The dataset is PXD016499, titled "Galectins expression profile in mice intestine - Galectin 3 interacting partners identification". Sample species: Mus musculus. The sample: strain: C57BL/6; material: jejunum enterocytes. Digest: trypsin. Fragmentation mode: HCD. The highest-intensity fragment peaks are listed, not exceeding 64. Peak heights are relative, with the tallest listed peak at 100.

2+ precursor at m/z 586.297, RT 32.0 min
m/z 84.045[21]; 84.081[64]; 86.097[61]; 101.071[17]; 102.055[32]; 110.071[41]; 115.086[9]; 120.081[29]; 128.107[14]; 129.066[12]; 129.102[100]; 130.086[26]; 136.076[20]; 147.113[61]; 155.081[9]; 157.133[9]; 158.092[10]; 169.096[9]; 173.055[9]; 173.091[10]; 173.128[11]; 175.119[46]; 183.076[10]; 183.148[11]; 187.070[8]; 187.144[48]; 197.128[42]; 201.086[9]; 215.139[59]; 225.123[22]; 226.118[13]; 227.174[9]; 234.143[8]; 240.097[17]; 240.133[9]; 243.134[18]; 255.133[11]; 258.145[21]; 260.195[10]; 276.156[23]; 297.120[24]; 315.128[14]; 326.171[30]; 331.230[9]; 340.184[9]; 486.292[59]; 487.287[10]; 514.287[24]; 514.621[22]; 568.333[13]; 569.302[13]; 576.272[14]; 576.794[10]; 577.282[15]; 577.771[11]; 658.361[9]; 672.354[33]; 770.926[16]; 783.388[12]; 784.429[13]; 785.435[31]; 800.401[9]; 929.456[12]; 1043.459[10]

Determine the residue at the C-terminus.
Lysine (K)

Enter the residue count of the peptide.
Number of residues: 10.

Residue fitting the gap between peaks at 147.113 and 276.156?
They sit 129.043 apart, and that matches glutamate (E) (residue mass 129.043).

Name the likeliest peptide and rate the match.
#1 ELEQGEPIEK, 0.99

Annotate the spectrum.
y1 at 147.113 | y2 at 276.156 | y4 at 486.292 | y6 at 672.354 | y8 at 929.456 | b2 at 243.134 | y1-H2O at 129.102 | y1-NH3 at 130.086 | y2-H2O at 258.145 | y7-NH3 at 783.388 | b2-H2O at 225.123 | a1 at 102.055 | a2 at 215.139 | p-H2O(2+) at 577.282 | int(EQG-H2O) at 297.120 | int(EQG) at 315.128 | int(EPI) at 340.184 | E-H2O immonium at 84.045 | K-NH3 immonium at 84.081 | L/I immonium at 86.097 | Q immonium at 101.071

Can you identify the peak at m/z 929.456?
m/z 929.456 represents y8, namely the last 8 residues (EQGEPIEK), charge 1+.

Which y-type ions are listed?
y1, y2, y4, y6 and y8.